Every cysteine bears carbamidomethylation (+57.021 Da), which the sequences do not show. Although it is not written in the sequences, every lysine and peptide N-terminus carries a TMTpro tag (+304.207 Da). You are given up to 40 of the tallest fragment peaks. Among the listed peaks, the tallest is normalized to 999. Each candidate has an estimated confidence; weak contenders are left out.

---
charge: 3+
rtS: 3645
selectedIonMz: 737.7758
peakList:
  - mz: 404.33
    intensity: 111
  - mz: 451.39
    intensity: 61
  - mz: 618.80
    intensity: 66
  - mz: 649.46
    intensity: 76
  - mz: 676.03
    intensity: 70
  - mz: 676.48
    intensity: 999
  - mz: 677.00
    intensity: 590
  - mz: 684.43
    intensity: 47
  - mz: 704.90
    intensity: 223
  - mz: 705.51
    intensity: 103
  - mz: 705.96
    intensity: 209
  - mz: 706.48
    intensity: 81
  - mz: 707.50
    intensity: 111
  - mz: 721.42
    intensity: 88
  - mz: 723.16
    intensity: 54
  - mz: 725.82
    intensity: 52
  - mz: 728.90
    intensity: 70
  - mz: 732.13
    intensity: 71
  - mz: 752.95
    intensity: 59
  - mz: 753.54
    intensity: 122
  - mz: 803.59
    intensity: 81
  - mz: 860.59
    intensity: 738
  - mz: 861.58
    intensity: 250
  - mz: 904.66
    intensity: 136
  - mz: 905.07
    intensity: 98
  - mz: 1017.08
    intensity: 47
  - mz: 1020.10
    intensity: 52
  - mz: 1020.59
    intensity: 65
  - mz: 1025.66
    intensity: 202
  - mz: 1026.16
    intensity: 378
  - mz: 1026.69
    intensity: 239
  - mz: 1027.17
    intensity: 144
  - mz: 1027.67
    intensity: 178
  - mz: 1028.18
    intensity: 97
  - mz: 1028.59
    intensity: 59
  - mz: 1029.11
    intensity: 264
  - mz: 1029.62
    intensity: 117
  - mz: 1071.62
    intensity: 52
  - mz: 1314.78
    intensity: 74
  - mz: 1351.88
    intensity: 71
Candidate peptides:
#1 VTTTPKN(deam)GPGPTK, probability 0.98
PTMs: deamidation on N7 | Monoisotopic mass: 2210.3092 Da | From protein: Fibronectin (FN1, P02751) | Precursor neutral mass: 2210.306 Da
Peak annotations: 676.48: b7^2 | 860.59: y6 | 861.58: y6 13C | 704.90: b8^2 or y8^2 | 904.66: y12^2 | 404.33: b1 | 707.50: b4 | 803.59: y5 or y10^2 | 706.48: y4 | 649.46: y3 | 1351.88: b7 | 732.13: precursor-18^3 | 618.80: b6^2 | 451.39: y1 | 752.95: y9^2

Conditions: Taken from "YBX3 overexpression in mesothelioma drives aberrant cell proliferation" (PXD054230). Derived from Homo sapiens. Digested with trypsin. Fragmentation: CID; instrument: Orbitrap Fusion Lumos. Fragment m/z values are accurate only to about 0.5.